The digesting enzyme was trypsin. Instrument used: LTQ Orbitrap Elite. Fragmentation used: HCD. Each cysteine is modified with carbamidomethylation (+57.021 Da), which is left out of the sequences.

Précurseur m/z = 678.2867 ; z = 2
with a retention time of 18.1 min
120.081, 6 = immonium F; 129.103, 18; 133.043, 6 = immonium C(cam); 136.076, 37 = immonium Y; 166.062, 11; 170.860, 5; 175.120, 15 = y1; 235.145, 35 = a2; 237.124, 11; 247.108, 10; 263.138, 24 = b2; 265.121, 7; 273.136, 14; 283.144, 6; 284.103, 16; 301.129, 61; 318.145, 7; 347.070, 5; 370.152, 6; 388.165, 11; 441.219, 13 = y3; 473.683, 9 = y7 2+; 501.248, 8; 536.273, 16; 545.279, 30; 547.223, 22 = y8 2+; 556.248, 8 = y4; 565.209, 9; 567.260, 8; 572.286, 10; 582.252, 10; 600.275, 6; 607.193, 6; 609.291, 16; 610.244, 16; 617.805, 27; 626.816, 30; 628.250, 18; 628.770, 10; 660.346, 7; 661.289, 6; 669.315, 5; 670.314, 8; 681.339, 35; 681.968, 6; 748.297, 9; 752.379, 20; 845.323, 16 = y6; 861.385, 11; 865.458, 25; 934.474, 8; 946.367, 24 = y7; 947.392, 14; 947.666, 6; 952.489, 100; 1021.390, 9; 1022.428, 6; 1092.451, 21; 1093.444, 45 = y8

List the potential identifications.
1. VYFTCEDHER, probability 0.99